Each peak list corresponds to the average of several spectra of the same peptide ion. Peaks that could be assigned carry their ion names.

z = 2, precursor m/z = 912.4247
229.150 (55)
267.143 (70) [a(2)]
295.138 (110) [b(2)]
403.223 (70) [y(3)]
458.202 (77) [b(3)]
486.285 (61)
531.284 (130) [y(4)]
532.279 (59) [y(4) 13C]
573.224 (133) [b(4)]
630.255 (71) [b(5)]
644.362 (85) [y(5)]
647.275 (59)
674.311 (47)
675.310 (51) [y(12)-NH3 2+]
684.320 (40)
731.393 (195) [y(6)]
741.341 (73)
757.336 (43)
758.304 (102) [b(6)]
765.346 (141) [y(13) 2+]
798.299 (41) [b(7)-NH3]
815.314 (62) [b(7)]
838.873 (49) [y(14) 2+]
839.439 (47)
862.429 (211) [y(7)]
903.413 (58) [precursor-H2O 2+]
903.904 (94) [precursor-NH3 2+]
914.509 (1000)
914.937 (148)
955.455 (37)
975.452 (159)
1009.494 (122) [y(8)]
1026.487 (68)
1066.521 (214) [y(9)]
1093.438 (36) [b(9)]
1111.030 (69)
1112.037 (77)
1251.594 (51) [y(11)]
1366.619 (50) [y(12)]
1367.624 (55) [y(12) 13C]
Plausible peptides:
1. FFYDGQGFMSLQLDR (0.99)
Mods: none | Monoisotopic mass: 1822.8349 Da | Intensity explained: 54%

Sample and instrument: The material is from Zea mays. The spectra were recorded with CID fragmentation.